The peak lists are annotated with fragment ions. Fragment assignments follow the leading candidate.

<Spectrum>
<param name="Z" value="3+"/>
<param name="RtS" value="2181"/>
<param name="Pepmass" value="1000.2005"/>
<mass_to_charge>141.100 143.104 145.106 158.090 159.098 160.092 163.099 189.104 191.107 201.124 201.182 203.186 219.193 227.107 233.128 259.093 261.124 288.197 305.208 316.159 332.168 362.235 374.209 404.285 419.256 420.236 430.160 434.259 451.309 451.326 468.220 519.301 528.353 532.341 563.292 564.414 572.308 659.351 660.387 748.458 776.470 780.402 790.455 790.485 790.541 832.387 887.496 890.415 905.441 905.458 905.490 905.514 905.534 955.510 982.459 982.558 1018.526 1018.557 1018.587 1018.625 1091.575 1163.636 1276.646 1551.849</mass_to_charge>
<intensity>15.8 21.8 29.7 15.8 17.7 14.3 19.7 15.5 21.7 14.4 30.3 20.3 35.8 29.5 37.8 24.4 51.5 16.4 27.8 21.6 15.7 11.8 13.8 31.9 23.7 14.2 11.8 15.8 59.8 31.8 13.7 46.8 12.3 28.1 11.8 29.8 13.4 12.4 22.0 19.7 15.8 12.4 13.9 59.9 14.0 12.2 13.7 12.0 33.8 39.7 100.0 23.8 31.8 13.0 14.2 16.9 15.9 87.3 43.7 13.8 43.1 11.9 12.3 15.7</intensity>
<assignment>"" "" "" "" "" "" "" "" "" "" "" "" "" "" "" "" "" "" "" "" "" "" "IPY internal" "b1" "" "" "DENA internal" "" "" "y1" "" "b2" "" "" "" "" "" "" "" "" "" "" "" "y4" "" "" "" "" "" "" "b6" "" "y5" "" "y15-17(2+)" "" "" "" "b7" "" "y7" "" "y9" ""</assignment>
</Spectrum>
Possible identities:
- [+304.2054]-VDGTVEIPYISDENAGEDPELK[+304.2054] | good, 90%
Chemical formula: C117[13C]14H208N30[15N]2O47
Mass error: +17.2 ppm
Measured neutral mass: 2997.580 Da
Residues the ladder does not order: G3-E6, P8-E13, N14-A15, G16-E17, P19-L21

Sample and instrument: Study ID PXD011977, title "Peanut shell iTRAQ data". The sample originates from Arachis hypogaea. Recorded for this sample: run type: fraction series; material: shell; extract: high-pH reversed-phase peptide fraction; itraq channels: mixed treatment conditions. Protease: trypsin. Which instrument? TripleTOF 5600.